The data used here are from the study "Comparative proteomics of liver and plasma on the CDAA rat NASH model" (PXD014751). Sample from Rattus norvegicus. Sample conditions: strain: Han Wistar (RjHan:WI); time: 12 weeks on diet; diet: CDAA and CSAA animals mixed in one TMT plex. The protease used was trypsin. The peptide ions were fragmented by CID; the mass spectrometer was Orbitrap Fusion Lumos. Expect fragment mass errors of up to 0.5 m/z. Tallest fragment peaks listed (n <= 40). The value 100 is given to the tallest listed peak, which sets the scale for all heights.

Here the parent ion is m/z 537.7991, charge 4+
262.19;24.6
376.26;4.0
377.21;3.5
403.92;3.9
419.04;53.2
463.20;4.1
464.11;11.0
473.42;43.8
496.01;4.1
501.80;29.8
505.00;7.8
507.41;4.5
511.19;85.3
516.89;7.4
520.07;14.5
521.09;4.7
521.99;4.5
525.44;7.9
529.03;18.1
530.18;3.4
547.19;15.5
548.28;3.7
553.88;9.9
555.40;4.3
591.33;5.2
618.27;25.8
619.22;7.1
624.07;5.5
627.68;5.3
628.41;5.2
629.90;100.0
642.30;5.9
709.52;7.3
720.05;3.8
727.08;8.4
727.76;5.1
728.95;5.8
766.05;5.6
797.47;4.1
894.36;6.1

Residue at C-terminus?
Arginine (R)

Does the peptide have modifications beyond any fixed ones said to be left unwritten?
Yes, modified as follows: a TMT 6/10/11-plex tag on the N-terminus and a TMT 6/10/11-plex tag on K6.

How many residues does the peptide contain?
The peptide has 16 residues.

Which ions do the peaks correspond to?
262.19 y2
547.19 y5
618.27 y6
894.36 y8
797.47 y13(2+)
555.40 b3
419.04 b8(3+)
709.52 b9(2+)
473.42 b9(3+)
766.05 b10(2+)
511.19 b10(3+)
553.88 b12(3+)
629.90 b14(3+)
548.28 y5+i
619.22 y6+i

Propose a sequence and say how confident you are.
#1 (tmt)-STHGGK(tmt)IDYIAGLDSR: confident, 99%

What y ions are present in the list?
y2, y5, y6, y8 and y13.